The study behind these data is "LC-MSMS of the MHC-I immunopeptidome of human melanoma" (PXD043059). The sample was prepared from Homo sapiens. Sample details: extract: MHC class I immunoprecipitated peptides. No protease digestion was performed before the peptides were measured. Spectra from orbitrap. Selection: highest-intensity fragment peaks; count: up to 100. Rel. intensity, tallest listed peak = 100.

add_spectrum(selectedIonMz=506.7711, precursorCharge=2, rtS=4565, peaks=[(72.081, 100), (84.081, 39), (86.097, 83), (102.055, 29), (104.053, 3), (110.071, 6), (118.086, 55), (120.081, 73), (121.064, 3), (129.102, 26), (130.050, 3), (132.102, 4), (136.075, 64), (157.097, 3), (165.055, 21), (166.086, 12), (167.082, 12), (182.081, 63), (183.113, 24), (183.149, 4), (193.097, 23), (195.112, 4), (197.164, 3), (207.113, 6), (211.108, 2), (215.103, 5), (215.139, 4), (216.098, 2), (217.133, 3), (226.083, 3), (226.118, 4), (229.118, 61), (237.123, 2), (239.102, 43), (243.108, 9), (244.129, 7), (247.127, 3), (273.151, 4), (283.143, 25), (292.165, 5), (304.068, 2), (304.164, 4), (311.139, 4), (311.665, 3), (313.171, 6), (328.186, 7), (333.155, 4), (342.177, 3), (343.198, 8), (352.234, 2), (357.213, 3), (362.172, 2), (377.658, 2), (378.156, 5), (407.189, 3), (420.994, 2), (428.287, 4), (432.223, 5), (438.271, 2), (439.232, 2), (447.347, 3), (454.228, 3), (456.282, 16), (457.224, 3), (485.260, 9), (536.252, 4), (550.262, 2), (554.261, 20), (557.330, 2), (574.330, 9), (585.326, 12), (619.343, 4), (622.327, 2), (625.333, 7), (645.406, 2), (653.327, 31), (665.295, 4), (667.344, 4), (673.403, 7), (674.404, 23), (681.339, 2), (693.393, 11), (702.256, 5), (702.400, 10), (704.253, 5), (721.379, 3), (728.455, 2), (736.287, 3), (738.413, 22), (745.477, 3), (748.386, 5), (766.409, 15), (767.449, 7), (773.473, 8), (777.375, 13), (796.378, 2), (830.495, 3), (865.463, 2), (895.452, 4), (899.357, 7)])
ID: FYKDVLEV
Reliability: almost certain
Lower-ranked matches: -
Mods: none
Molecular formula: C49H73N9O14
Monoisotopic mass: 1011.5277 Da
Explained intensity: 58%
Bonds covered: 7 of 7
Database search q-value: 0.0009
Source protein: N-alpha-acetyltransferase 50 (NAA50, Q9GZZ1)
Protein positions: 35-42
Stretches of unproven order: none
Ion assignments:
immonium V: 72.081
immonium L/I: 86.097
immonium F: 120.081
immonium Y: 136.075
y2-H2O: 229.118
y1: 118.086
immonium K-NH3: 84.081
b5: 653.327
immonium E: 102.055
a2: 283.143
a6: 738.413
b4: 554.261
int. KDVL: 456.282
b6: 766.409
y6: 702.400
int. KDV: 343.198
int. KD: 244.129
int. DVL: 328.186
a5: 625.333
int. DV: 215.103
int. YK: 292.165
b2: 311.139
b4-H2O: 536.252
b7: 895.452
int. DVLE: 457.224
int. YKD: 407.189
y2: 247.127
b3: 439.232
y7: 865.463